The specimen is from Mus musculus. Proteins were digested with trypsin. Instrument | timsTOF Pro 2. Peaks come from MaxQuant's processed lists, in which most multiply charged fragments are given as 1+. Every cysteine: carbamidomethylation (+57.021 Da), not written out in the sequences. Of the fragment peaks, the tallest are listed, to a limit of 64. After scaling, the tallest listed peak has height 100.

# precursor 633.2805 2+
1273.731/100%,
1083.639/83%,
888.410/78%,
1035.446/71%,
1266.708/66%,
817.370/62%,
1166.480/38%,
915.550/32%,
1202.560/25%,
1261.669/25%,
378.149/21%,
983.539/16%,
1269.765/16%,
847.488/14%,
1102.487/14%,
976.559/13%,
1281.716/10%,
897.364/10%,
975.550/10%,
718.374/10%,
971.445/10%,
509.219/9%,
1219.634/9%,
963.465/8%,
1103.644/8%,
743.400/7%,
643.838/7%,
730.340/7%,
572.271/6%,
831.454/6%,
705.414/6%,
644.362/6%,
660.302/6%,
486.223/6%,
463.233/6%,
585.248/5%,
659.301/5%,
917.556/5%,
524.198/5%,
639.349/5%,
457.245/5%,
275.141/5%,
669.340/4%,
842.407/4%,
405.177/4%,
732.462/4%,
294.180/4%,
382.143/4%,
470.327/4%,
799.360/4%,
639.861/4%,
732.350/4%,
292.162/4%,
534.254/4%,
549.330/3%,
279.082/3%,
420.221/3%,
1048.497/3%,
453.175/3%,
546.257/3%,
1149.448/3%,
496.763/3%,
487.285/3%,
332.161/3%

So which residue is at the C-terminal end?
Lysine (K).

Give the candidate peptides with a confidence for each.
VMM(ox)ASASDYFK (confident)

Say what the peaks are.
* 294.18 = y2
* 457.25 = y3
* 572.27 = y4
* 659.30 = y5
* 730.34 = y6
* 817.37 = y7
* 888.41 = y8
* 1035.45 = y9
* 1166.48 = y10
* 378.15 = b3
* 799.36 = y7-H2O
* 971.45 = y9-CH4SO
* 509.22 = y9-H2O^2+
* 1102.49 = y10-CH4SO
* 1149.45 = y10-NH3

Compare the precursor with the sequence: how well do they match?
Computed m/z 633.2807, giving -0.3 ppm error.